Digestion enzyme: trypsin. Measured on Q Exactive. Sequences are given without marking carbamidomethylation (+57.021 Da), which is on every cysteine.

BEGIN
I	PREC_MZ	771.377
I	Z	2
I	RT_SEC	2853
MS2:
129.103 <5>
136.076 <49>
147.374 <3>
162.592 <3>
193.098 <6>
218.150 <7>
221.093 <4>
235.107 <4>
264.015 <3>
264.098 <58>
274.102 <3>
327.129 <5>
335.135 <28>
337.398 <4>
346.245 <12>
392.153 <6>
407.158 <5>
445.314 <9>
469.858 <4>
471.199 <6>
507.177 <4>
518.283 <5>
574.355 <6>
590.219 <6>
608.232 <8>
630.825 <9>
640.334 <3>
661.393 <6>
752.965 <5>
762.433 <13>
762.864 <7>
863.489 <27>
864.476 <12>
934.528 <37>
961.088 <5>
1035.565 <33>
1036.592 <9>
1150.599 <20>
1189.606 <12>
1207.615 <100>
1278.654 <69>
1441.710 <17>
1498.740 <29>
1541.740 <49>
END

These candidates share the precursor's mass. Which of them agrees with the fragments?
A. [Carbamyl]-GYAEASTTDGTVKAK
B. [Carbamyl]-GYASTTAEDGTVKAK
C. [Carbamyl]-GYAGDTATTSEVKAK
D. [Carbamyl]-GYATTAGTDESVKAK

Choice C ([Carbamyl]-GYAGDTATTSEVKAK).

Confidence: fairly confident, 85%
Peak annotations: y1-H2O (129.103), immonium Y (136.076), y2 (218.150), internal YA (235.107), b2 (264.098), internal GDT (274.102), b3 (335.135), y3 (346.245), b4 (392.153), internal YAGD (407.158), y4 (445.314), b5 (507.177), y10++ (518.283), y5 (574.355), b6-H2O (590.219), b6 (608.232), y13-H2O++ (630.825), y6 (661.393), y7 (762.433), prec-NH3++ (762.864), y8 (863.489), y9 (934.528), y10 (1035.565), y11 (1150.599), y12-H2O (1189.606), y12 (1207.615), y13 (1278.654), y14 (1441.710), prec (1541.740)